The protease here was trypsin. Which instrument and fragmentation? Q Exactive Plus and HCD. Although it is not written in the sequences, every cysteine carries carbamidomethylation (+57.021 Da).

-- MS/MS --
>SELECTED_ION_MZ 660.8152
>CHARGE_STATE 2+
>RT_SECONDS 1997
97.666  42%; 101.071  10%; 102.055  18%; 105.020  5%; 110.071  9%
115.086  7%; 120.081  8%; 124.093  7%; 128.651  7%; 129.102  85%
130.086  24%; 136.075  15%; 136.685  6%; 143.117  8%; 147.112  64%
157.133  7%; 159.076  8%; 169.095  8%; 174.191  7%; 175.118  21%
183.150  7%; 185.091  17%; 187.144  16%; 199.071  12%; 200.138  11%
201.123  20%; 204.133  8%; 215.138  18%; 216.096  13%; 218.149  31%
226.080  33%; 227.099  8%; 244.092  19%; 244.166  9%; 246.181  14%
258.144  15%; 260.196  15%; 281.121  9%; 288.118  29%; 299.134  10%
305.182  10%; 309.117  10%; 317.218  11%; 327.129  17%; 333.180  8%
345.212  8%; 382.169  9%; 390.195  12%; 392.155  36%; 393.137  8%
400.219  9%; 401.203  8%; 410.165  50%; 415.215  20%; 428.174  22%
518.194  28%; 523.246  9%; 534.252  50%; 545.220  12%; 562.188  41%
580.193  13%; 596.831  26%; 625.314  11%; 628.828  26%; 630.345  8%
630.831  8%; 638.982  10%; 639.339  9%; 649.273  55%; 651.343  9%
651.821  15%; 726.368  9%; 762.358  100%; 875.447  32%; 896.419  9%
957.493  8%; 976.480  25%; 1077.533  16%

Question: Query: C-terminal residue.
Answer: Lysine, i.e. K.

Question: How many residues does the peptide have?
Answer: Its length is 13 residues.

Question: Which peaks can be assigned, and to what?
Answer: y1 147.112, y2 218.149, y3 333.180, y4 390.195, y6 534.252, y7 649.273, y8 762.358, y9 875.447, y10 976.480, y11 1077.533, b2 244.092, y1-H2O 129.102, y1-NH3 130.086, y2-H2O 200.138, y2-NH3 201.123, b2-H2O 226.080, b3-H2O 327.129, b4-H2O 428.174, a1 102.055, a2 216.096, precursor-H2O(2+) 651.821

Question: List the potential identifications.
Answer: ENTTIIDGSGDAK 99%

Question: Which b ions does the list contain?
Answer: b2.

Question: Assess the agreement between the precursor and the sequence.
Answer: The calculated m/z comes out at 660.8175, for an error of -3.5 ppm.